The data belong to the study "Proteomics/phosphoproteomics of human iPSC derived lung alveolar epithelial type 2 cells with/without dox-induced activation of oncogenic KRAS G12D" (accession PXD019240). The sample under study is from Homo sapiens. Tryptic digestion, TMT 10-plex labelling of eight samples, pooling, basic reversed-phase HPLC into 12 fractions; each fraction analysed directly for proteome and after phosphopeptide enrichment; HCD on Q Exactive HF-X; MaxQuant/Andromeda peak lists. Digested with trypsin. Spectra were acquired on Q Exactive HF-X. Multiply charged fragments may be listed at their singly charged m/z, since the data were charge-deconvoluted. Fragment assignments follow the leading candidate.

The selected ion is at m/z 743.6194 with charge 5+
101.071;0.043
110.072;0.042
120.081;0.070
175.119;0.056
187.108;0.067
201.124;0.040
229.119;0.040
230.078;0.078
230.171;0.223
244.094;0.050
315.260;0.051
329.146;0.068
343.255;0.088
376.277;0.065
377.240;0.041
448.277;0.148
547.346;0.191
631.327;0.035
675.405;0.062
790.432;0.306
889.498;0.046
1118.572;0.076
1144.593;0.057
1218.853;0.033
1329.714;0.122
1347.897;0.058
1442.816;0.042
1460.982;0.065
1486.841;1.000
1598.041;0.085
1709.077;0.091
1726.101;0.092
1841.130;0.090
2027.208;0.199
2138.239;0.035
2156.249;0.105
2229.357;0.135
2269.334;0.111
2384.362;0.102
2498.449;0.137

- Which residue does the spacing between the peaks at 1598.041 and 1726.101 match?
  The observed gap, 128.060, agrees with the residue mass of glutamine (Q), 128.059.

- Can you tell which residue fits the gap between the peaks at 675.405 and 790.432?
  The step is 115.027; aspartate (D) has residue mass 115.027 and matches it.

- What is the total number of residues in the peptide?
  23 residues.

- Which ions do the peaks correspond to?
  Imm-Q: 101.071
Imm-H: 110.072
Imm-F: 120.081
internal LD-CO: 201.124
internal LD: 229.119
internal ND: 230.078
whole tag: 230.171
internal QD: 244.094
internal DVN: 329.146
y1: 376.277
b1: 377.240
b2: 448.277
b3: 547.346
b4: 675.405
b5: 790.432
b6: 889.498
b8: 1118.572
y4: 1218.853
y5: 1347.897
y6: 1460.982
y7: 1598.041
y8-NH3: 1709.077
y8: 1726.101
y9: 1841.130
y10: 2027.208
y11-H2O: 2138.239
y11: 2156.249
y12: 2269.334
y13: 2384.362

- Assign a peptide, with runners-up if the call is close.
  1. [+229.1629]-FAVQDVNDVLDLEWDQHLEQK[+229.1629]K[+229.1629]K[+229.1629] - near certain

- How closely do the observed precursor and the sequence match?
  The theoretical value, m/z 743.6193, yields a relative error of +0.2 ppm.